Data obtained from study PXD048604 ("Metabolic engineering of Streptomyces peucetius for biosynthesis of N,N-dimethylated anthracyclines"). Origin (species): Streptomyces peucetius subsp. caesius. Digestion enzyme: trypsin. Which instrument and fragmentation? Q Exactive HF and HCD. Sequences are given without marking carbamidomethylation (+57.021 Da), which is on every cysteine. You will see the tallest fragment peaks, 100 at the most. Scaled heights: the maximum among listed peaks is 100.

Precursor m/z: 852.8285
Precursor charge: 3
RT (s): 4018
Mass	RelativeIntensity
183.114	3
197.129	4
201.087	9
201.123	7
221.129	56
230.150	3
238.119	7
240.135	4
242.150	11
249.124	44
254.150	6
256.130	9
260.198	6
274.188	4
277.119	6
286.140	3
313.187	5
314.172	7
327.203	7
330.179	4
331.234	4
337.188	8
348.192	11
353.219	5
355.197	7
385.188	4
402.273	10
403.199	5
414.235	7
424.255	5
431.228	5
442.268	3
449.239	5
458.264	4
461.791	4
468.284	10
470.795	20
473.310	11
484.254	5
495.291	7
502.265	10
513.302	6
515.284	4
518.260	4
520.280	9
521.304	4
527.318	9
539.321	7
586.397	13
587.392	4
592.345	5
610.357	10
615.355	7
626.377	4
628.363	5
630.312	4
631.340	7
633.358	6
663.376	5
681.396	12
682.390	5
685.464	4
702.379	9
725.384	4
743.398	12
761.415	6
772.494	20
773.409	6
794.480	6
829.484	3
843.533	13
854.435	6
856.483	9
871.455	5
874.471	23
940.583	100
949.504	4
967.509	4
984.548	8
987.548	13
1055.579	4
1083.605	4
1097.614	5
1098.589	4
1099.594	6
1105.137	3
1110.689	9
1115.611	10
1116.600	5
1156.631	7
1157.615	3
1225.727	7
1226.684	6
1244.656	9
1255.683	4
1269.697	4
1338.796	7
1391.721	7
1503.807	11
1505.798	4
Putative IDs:
1) TFVTALQLDTKLDGIPASVLAAALK (99%)
Monoisotopic mass: 2555.4574 Da | Mass error: +2.4 ppm | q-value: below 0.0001 | Protein match: Polyribonucleotide nucleotidyltransferase (pnp, A0ABY6IDH1) | Position in protein: 528-552 | Protein's organism: Streptomyces peucetius | Order taken from the database: T1-F2, L8-K11, L24-K25
Peak annotations: int VT-18 (183.11), int VT (201.12), a2 (221.13), int TK (230.15), int PAS-18 (238.12), int LQ (242.15), b2 (249.12), int PAS (256.13), y2 (260.20), int LDG (286.14), int ALQ (313.19), int LAAA (327.20), b3-18 (330.18), y3 (331.23), b3 (348.19), int PASV (355.20), y4 (402.27), int TALQ (414.24), b4-18 (431.23), b4 (449.24), int LDTK (458.26), y10-18^2 (461.79), int PASVL (468.28), y10^2 (470.80), y5 (473.31), b5-18 (502.27), b5 (520.28), int PASVLA (539.32), y6 (586.40), b6-18 (615.36), b6 (633.36), y7 (685.46), b7 (761.42), y8 (772.49), y9 (843.53), b8-18 (856.48), y10 (940.58), y22^2 (1105.14), y12 (1110.69), y13 (1225.73), y14 (1338.80), b14 (1503.81)